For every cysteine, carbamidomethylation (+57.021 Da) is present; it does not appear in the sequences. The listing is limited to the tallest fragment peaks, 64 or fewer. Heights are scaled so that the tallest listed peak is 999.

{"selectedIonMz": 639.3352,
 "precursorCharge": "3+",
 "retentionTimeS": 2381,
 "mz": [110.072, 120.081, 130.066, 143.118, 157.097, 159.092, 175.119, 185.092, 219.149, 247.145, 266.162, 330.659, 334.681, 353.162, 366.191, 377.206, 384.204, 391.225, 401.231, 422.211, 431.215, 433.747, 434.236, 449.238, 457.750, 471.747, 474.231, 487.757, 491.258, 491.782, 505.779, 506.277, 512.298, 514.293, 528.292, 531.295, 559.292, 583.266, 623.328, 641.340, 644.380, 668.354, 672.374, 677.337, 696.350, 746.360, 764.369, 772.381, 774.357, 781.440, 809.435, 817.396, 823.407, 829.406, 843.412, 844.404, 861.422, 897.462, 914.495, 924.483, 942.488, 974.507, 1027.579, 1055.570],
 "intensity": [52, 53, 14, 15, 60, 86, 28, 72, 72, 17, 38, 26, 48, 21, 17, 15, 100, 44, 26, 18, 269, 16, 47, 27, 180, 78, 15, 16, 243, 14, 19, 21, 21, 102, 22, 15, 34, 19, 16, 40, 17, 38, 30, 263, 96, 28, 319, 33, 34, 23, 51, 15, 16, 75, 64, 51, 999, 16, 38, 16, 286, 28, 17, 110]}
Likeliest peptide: FVHKEMGIIPSWGGTTR (99%)
Modifications: none
Chemical formula: C87H134N24O23S
Theoretical neutral mass: 1914.9774 Da
Error: +3.3 ppm
Intensity explained: 78%
Bonds covered: 13 of 16
Organism: Homo sapiens
Peak labels: y1 175.119, y4 434.236, y5 491.258, y6 677.337, y7 764.369, y8 861.422, y8++ 431.215, y9 974.507, y9++ 487.757, b2 247.145, b3 384.204, b4 512.298, b5 641.340, b6 772.381, b7 829.406, b8 942.488, b8++ 471.747, b9 1055.570, b9++ 528.292, y5-NH3 474.231, y6-NH3++ 330.659, y7-H2O 746.360, y8-H2O 843.412, y8-H2O++ 422.211, b3-H2O 366.191, b5-H2O 623.328, b8-H2O 924.483, a2 219.149, a8 914.495, a9 1027.579, int(PS-CO) 157.097, int(PS) 185.092, int(HK) 266.162, imm(H) 110.072, imm(F) 120.081, imm(W) 159.092

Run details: Derived from Homo sapiens. Digestion enzyme: trypsin. Fragmentation was done with HCD.